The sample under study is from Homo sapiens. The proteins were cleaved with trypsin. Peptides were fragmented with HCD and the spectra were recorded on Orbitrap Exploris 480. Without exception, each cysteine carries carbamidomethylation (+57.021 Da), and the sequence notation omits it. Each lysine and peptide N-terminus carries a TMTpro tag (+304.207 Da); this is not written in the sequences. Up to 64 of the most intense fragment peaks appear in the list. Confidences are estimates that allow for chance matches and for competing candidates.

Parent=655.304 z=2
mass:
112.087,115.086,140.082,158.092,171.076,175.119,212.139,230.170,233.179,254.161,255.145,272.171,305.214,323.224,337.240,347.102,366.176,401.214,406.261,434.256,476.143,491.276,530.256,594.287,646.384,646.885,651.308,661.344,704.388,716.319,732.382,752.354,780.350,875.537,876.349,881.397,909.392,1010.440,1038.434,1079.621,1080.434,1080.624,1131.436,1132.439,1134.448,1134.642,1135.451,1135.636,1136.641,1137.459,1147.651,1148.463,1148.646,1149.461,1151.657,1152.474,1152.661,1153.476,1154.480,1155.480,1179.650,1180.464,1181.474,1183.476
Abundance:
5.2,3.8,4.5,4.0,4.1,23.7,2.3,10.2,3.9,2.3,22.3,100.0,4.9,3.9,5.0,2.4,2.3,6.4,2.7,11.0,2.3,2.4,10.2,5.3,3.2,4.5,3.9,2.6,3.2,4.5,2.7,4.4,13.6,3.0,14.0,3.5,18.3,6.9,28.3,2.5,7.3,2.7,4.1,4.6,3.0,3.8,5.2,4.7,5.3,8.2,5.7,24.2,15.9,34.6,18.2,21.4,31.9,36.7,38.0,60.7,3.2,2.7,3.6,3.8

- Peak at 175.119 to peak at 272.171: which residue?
  The spacing of 97.052 matches proline (P), whose residue mass is 97.053.

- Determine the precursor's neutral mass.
  In daltons, 1308.593, from (m/z − 1.00728) × 2.

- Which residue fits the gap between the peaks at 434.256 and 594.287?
  The distance between the peaks is 160.031, which fits the residue mass of cysteine (C) with carbamidomethylation, 160.031.

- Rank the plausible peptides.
  - ECGEEEPR | firm, 99%

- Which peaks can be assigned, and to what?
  {"y2": 272.171, "b6": 1038.434, "y1": 175.119, "y2-NH3": 255.145, "b5": 909.392, "y7": 876.349, "b4": 780.350, "b1": 434.256, "y4": 530.256, "a6": 1010.440, "y3": 401.214, "b2": 594.287, "R-NH3 immonium": 112.087, "tag ion": 305.214, "y6": 716.319, "a4": 752.354, "y1-NH3": 158.092, "b3": 651.308, "a5": 881.397, "a1": 406.261, "CGE internal": 347.102, "CGEE internal": 476.143, "y2-H2O": 254.161}